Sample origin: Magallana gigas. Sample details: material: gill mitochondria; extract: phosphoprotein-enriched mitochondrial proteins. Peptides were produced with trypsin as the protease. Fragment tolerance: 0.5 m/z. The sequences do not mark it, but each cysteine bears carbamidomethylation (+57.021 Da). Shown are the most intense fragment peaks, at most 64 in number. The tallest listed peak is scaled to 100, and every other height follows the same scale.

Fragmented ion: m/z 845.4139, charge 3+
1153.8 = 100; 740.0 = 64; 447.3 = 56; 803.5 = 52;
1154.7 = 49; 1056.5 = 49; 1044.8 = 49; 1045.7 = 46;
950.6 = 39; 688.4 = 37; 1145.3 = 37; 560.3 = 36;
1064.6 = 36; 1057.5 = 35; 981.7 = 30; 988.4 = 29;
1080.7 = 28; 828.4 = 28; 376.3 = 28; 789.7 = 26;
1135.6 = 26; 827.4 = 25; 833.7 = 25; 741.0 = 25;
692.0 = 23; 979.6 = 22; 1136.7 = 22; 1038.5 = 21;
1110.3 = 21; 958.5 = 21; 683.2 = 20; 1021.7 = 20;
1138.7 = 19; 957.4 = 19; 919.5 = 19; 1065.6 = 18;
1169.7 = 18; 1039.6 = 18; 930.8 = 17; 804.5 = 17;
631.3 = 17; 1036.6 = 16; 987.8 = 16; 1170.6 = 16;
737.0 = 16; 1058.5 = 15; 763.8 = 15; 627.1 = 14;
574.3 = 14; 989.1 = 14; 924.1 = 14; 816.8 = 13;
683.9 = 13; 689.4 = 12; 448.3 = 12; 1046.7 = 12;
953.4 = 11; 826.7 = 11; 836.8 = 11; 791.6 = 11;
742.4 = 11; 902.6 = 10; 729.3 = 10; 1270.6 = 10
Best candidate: DISEENGVLVLTEANFDGAIADNK
Conf.: high
Chemical formula: C108H172N28O42 | Calculated monoisotopic mass: 2533.2184 Da | Precursor error: +0.6 ppm | Matched intensity: 55% | Cleavages seen: 15 of 23 | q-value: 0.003 | Order not fixed by the main ion series: D1-I2, N6-L9, T12-E13, D22-K24
Peak identities: 376.3 = y3, 447.3 = y4, 448.3 = y4 iso1, 560.3 = y5, 574.3 = b5, 627.1 = b12-18(2+), 631.3 = y6, 688.4 = y7, 689.4 = y7 iso1, 740.0 = y14(2+), 789.7 = y15(2+), 803.5 = y8, 804.5 = y8 iso1, 827.4 = b8-17, 924.1 = y18(2+) or b17(2+), 950.6 = y9, 957.4 = b9, 1044.8 = b20(2+), 1056.5 = b10, 1057.5 = b10 iso1, 1064.6 = y10, 1065.6 = y10 iso1, 1110.3 = y21(2+), 1135.6 = y11, 1136.7 = y11 iso1, 1153.8 = y22(2+), 1169.7 = b11, 1170.6 = b11 iso1